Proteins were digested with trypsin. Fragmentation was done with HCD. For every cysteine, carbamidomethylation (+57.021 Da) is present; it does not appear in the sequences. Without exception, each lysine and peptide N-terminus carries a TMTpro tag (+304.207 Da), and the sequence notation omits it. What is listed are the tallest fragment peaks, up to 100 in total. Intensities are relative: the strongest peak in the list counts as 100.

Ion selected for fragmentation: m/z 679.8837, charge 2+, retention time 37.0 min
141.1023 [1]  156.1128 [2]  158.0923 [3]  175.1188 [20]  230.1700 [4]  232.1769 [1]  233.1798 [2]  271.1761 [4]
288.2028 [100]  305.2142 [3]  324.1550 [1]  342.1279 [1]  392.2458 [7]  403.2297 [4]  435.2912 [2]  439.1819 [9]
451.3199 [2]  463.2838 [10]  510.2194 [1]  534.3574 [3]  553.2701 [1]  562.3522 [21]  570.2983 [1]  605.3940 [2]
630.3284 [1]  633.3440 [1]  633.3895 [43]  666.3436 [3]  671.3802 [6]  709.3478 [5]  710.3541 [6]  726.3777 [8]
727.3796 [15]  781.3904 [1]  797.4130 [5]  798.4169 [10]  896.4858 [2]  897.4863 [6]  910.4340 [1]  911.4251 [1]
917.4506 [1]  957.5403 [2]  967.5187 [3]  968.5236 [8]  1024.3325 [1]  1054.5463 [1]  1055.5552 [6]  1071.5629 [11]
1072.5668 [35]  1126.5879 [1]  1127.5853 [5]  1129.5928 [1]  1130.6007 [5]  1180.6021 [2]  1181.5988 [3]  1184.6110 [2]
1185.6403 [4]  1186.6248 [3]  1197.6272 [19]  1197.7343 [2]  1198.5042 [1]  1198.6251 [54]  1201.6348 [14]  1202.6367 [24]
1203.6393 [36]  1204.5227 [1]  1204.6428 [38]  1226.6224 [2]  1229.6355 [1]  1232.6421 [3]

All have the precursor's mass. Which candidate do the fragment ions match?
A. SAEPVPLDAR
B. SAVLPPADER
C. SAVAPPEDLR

Result: C, SAVAPPEDLR.

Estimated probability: 0.99
Fragment matches: 158.0923 = y1-NH3; 175.1188 = y1; 271.1761 = y2-NH3; 288.2028 = y2; 305.2142 = whole tag; 324.1550 = int PPE; 342.1279 = int PED; 392.2458 = b1; 403.2297 = y3; 435.2912 = a2; 439.1819 = int PPED; 463.2838 = b2; 534.3574 = a3; 562.3522 = b3; 605.3940 = a4; 633.3895 = b4; 709.3478 = y6-NH3; 726.3777 = y6; 797.4130 = y7; 896.4858 = y8; 967.5187 = y9; 1071.5629 = b8